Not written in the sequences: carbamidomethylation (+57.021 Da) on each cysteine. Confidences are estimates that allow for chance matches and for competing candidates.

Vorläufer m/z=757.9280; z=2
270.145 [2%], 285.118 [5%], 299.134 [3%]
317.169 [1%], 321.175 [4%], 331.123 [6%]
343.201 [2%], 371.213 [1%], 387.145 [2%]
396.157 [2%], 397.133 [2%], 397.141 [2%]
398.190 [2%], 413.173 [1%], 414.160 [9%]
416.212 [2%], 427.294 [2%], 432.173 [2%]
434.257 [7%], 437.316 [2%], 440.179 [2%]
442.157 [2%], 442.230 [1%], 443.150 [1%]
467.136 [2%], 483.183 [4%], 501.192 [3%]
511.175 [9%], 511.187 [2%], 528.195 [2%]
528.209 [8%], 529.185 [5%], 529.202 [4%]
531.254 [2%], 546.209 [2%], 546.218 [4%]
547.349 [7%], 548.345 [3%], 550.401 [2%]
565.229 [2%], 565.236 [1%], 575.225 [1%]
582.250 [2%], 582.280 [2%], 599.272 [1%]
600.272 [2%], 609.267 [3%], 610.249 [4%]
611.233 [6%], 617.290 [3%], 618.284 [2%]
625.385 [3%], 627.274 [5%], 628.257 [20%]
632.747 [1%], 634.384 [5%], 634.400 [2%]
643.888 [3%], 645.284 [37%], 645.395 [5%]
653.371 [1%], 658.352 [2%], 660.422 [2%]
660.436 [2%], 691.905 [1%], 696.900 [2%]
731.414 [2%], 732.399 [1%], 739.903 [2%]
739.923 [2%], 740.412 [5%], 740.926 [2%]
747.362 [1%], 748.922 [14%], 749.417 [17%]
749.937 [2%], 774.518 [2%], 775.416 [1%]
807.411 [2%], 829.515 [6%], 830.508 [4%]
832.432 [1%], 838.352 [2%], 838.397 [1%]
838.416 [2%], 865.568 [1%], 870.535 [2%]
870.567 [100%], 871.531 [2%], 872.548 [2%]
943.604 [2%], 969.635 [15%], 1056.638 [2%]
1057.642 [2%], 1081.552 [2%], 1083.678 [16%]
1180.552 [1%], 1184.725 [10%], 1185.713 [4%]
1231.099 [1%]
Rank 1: DNTTNVPIILLSSK
Certainty: 99%
PTMs: none; Formula: C66H115N17O23; Monoisotopic mass: 1513.8352 Da; Error: +4.1 ppm; Backbone bonds with an ion: 8 of 13; Protein: GTP-binding protein (NEF87_001439, A0ABY6HRF0); Location: 106-119; Measured neutral mass: 1513.841 Da; Residues whose order the peaks leave open: D1-T3, P7-I8, S12-K14
Annotation:
y3: 321.175
b3: 331.123
b4-H2O: 414.160
internal TTNV: 416.212
internal ILLS: 427.294
b4: 432.173
y4: 434.257
internal PIIL: 437.316
b5-H2O: 528.209
b5-NH3: 529.185
b5: 546.218
y5: 547.349
a6: 617.290
b6-H2O: 627.274
b6-NH3: 628.257
y12-H2O(2+): 634.384
b6: 645.284
y6: 660.422
y13-NH3(2+): 691.905
p-H2O(2+): 748.922
p-NH3(2+): 749.417
b8-NH3: 838.397
y8: 870.567
y9: 969.635
y10: 1083.678
y11: 1184.725

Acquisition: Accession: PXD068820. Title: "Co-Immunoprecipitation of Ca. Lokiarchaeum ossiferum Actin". Organism of origin: Candidatus Lokiarchaeum ossiferum. Sample conditions: material: formaldehyde-crosslinked cell lysate; treatment: IgG beads (control); extract: immunoprecipitation, on-bead digest. Digestion was done with trypsin. Data were collected on timsTOF HT.